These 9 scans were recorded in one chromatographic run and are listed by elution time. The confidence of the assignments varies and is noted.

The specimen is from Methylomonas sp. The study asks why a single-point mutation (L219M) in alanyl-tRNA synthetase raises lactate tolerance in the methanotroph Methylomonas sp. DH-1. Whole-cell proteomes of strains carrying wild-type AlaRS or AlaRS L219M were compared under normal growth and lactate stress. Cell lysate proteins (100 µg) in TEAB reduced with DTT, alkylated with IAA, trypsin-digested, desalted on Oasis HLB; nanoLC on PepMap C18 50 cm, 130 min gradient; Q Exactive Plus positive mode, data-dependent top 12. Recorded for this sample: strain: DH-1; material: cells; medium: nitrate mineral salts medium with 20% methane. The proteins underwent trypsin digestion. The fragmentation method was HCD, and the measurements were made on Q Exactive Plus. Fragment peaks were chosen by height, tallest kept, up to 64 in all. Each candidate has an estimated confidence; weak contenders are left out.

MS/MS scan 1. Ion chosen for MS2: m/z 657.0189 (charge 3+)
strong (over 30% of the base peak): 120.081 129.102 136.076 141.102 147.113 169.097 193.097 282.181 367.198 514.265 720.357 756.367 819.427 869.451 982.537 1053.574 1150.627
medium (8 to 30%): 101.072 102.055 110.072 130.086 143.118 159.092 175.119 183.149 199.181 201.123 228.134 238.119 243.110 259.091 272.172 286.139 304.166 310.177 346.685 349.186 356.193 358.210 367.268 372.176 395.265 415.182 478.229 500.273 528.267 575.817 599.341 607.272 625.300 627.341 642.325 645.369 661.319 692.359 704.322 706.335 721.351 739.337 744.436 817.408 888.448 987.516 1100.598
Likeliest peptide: (cam)-YKEEIVPALINQFGYK, probability 65%; YK(cam)EEIVPALINQFGYK, probability 5%
The site of the modification is ambiguous.
Precursor neutral mass: 1968.035 Da
Explained peaks, assuming the first: immonium Q (101.072), immonium E (102.055), immonium F (120.081), y1-H2O (129.102), y1-NH3 (130.086), immonium Y (136.076), internal-PA-CO (141.102), y1 (147.113), internal-PA (169.097), a1 (193.097), internal-IN (228.134), internal-NQ (243.110), internal-EE (259.091), internal-PAL (282.181), y2 (310.177), b2 (349.186), internal-INQ (356.193), y3 (367.198), internal-EEI (372.176), internal-PALI (395.265), b3 (478.229), internal-KEEI (500.273), y4 (514.265), y10^2+ (575.817), b4 (607.272), y5-NH3 (625.300), y5 (642.325), a5 (692.359), b5 (720.357), y6-NH3 (739.337), y6 (756.367), b6 (819.427), y7 (869.451), y8 (982.537), b8 (987.516), y9 (1053.574), b9 (1100.598), y10 (1150.627)

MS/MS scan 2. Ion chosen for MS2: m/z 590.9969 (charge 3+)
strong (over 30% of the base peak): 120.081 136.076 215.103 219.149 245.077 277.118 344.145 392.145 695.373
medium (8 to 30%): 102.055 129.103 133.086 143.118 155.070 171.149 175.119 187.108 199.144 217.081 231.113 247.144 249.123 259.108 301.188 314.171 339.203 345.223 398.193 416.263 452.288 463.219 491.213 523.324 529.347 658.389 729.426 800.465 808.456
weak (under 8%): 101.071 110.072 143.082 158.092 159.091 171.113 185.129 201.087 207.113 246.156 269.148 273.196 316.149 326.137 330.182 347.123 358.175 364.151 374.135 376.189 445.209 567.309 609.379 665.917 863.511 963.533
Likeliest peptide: (cam)-APLLAGDIYAAELAVAR, probability 70%
Precursor neutral mass: 1769.969 Da
Explained peaks: a1 (101.071), immonium E (102.055), immonium Y (136.076), y1-NH3 (158.092), y1 (175.119), y2 (246.156), internal-AEL (314.171), b3 (339.203), y3 (345.223), y4 (416.263), b4 (452.288), internal-DIYA (463.219), b5 (523.324), y5 (529.347), y6 (658.389), b7 (695.373), y7 (729.426), y8 (800.465), b8 (808.456), y9 (963.533)

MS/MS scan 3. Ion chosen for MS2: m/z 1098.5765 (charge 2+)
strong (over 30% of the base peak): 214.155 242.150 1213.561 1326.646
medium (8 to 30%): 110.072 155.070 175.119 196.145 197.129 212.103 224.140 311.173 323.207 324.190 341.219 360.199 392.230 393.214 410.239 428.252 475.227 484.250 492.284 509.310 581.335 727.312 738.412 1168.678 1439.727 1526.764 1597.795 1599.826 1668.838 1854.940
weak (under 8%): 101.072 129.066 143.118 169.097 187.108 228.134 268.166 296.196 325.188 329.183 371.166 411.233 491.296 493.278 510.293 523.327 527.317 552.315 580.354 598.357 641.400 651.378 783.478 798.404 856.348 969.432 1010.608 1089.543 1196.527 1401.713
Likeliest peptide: QIVSVAASIIPFLEHDDANR via the M+1 peak, probability 99%
Modifications: none | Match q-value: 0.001 | Precursor neutral mass: 2195.138 Da (M+1 peak) | Order taken from the database: Q1-I2, P11-F12, H15-D16, A18-N19
Explained peaks: a1 (101.072), immonium H (110.072), internal-VS-H2O (169.097), y1 (175.119), internal-VS (187.108), a2 (214.155), b2-H2O (224.140), b2 (242.150), b3-H2O (323.207), b3-NH3 (324.190), internal-SVAA (329.183), b3 (341.219), y3 (360.199), b4-H2O (410.239), b4 (428.252), y4 (475.227), b5-H2O (509.310), b5-NH3 (510.293), b5 (527.317), b6-NH3 (581.335), b6 (598.357), b7-H2O (651.378), y6 (727.312), b8-H2O (738.412), y7 (856.348), y8 (969.432), y10-NH3 (1196.527), y10 (1213.561), y11 (1326.646), y12 (1439.727), y13 (1526.764), y14 (1597.795), y15 (1668.838), y17 (1854.940)

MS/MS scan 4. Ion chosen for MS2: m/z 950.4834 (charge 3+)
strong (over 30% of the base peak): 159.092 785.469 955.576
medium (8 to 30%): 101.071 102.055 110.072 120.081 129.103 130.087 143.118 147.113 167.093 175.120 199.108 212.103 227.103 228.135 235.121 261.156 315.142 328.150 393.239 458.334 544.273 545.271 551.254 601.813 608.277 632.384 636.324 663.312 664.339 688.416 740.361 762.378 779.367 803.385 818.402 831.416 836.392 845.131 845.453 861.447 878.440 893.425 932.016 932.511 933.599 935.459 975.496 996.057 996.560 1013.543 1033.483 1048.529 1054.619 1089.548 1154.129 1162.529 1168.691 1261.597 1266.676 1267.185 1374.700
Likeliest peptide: HPDVDVVVNNLSALLVESDDQDNLVK via the M+2 peak, probability 99%
Modifications: none | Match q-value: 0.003 | Precursor neutral mass: 2848.428 Da (M+2 peak) | Order taken from the database: H1-P2, D3-V6, S12-L14, S18-D19, D20-V25
Explained peaks: immonium Q (101.071), immonium E (102.055), immonium H (110.072), y1-H2O (129.103), y1-NH3 (130.087), y1 (147.113), b2 (235.121), b10^2+ (545.271), b11^2+ (601.813), b12-H2O^2+ (636.324), b6 (663.312), b7 (762.378), y7 (831.416), b8 (861.447), b9 (975.496), y9 (1033.483), b10 (1089.548), y10 (1162.529), y11 (1261.597), y12 (1374.700)

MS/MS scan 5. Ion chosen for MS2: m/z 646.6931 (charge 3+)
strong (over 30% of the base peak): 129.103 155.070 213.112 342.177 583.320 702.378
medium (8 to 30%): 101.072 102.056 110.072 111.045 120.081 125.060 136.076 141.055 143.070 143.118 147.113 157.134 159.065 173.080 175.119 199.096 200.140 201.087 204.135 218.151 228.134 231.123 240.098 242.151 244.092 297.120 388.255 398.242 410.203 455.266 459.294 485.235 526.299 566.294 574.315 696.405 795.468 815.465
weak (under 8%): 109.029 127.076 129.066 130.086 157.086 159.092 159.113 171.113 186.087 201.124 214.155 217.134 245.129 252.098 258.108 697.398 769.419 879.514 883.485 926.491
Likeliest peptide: (cam)-VANLAGLVAEQLGADAGLAK, probability 70%
Precursor neutral mass: 1937.057 Da
Explained peaks: immonium Q (101.072), immonium E (102.056), internal-AG (129.066), a1 (129.103), y1-NH3 (130.086), internal-GL-CO (143.118), y1 (147.113), internal-GL (171.113), internal-AN (186.087), a2 (200.140), internal-AE (201.087), y2-NH3 (201.124), internal-QL-CO (214.155), y2 (218.151), b2 (228.134), internal-EQ-H2O (240.098), internal-QL (242.151), internal-GAD (244.092), internal-EQ (258.108), b3 (342.177), y4 (388.255), b4 (455.266), y5 (459.294), b5 (526.299), b6-NH3 (566.294), y6 (574.315), b6 (583.320), b7 (696.405), y8 (702.378), b8 (795.468), y9 (815.465), y10-NH3 (926.491)

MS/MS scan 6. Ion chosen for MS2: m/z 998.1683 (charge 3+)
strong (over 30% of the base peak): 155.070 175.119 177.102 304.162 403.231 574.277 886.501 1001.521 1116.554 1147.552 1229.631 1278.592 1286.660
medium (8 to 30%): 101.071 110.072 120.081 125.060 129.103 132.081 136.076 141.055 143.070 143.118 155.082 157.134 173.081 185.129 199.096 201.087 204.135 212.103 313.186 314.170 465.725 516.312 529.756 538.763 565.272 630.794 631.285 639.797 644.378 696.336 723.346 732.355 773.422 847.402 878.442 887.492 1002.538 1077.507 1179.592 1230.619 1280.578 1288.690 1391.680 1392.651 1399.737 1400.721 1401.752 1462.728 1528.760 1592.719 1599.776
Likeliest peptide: HIGPNAEQTQAMLAELGLDDLEQIVER via the M+2 peak, probability 99%
Modifications: none | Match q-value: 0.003 | Precursor neutral mass: 2991.483 Da (M+2 peak) | Order taken from the database: H1-Q8, T9-Q10
Explained peaks: immonium Q (101.071), immonium H (110.072), internal-GP (155.082), internal-LA-CO (157.134), y1 (175.119), internal-LA (185.129), internal-AE (201.087), internal-PN (212.103), y2 (304.162), internal-LAE (314.170), y3 (403.231), b9-H2O^2+ (465.725), y4 (516.312), b10-H2O^2+ (529.756), b10^2+ (538.763), b11-H2O^2+ (565.272), b11^2+ (574.277), b12-H2O^2+ (630.794), b12-NH3^2+ (631.285), b12^2+ (639.797), y5 (644.378), b13^2+ (696.336), b14-NH3^2+ (723.346), y6 (773.422), b8 (847.402), y7 (886.501), y8 (1001.521), y9 (1116.554), b11 (1147.552), y10 (1229.631), b12 (1278.592), y11 (1286.660), b13 (1391.680), y12 (1399.737), b14 (1462.728), y13 (1528.760)

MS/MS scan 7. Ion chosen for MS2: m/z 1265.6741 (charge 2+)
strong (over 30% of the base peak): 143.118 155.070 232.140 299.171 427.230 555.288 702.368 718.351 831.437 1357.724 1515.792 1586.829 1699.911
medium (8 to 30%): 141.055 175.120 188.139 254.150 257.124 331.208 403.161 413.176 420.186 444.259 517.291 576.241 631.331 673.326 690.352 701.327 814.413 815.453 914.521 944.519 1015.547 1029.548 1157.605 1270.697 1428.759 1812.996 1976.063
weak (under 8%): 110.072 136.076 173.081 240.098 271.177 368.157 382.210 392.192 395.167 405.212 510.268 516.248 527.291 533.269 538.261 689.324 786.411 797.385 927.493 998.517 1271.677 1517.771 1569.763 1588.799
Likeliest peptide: (cam)-LQQQYLLASASLQDVIANWVGR, probability 65%
Precursor neutral mass: 2529.334 Da
Explained peaks: immonium Y (136.076), a1 (143.118), y1 (175.120), y2 (232.140), internal-QQ (257.124), a2 (271.177), b2 (299.171), y3 (331.208), internal-QYL (405.212), internal-QQY (420.186), b3 (427.230), y4 (517.291), a4 (527.291), internal-QQYL (533.269), b4-NH3 (538.261), b4 (555.288), y5 (631.331), b5-NH3 (701.327), y6 (702.368), b5 (718.351), b6-NH3 (814.413), y7 (815.453), b6 (831.437), y8 (914.521), b7-NH3 (927.493), b7 (944.519), y9 (1029.548), y10 (1157.605), y11 (1270.697), y12 (1357.724), y13 (1428.759), y14 (1515.792), y15 (1586.829), y16 (1699.911), y17 (1812.996), y18 (1976.063)

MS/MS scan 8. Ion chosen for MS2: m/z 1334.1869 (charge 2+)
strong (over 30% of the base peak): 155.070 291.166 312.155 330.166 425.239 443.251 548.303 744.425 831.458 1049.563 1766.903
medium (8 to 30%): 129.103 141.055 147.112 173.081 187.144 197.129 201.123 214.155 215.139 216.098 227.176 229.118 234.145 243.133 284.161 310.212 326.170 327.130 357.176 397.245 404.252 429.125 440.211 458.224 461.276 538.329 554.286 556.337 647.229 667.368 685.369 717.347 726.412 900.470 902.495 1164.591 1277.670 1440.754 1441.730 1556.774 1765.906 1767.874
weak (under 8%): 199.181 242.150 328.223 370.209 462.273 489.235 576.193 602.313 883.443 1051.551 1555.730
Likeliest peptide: DLTILENTPIDYLDFASPVSGLGSK via the M+2 peak, probability 99%
Modifications: none | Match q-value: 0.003 | Precursor neutral mass: 2666.359 Da (M+2 peak) | Order taken from the database: D1-L2, N7-T8, P9-D11, P18-V19
Explained peaks: y1-H2O (129.103), y1 (147.112), internal-LT-CO (187.144), internal-PV (197.129), internal-IL-CO (199.181), a2 (201.123), internal-LT (215.139), internal-NT (216.098), internal-IL (227.176), b2 (229.118), y2 (234.145), internal-LE (243.133), internal-SPV (284.161), y3 (291.166), internal-LTI-H2O (310.212), b3-H2O (312.155), internal-PID (326.170), internal-LTI (328.223), b3 (330.166), internal-LEN (357.176), y4 (404.252), b4-H2O (425.239), b4 (443.251), internal-LENT (458.224), y5 (461.276), internal-PIDY (489.235), b5-H2O (538.329), y6 (548.303), b5 (556.337), b6-H2O (667.368), b6 (685.369), internal-PIDYLD (717.347), y8-H2O (726.412), y8 (744.425), y9 (831.458), y17^2+ (883.443), b8 (900.470), y10 (902.495), y11 (1049.563), y12 (1164.591), y13 (1277.670), y14 (1440.754), y17 (1765.906), y17 isotope (1766.903)

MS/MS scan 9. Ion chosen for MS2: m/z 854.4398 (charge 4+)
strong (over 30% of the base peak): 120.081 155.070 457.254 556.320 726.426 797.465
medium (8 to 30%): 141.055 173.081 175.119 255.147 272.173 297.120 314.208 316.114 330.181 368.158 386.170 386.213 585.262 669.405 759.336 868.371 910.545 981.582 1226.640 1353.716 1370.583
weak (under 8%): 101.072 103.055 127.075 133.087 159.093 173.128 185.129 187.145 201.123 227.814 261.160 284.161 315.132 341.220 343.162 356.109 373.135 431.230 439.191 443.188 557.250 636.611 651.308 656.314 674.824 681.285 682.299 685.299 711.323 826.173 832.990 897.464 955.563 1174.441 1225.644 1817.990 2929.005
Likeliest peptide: EANAAQNWSDSLTFLSLLVQDEALAGIVANPR via the M+1 peak, probability 90%
Modifications: none | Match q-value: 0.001 | Precursor neutral mass: 3413.730 Da (M+1 peak) | Order taken from the database: E1-N3, A5-Q6, N7-V19, D21-E22
Explained peaks: immonium Q (101.072), immonium F (120.081), immonium W (159.093), internal-SL-CO (173.128), y1 (175.119), internal-AL (185.129), internal-SL (201.123), y2-NH3 (255.147), internal-FL (261.160), y2 (272.173), b3-H2O (297.120), internal-LSL (314.208), b3 (315.132), internal-DEA (316.114), internal-LVQ (341.220), internal-VQD (343.162), b4-H2O (368.158), internal-QDE (373.135), b4 (386.170), y3 (386.213), b5-H2O (439.191), y4 (457.254), y5 (556.320), b6 (585.262), y6 (669.405), b7-H2O (681.285), y7 (726.426), y8 (797.465), b8-NH3 (868.371), y9 (910.545), y10 (981.582), y12 (1225.644), y12 isotope (1226.640), y13 (1353.716), b13-H2O (1370.583)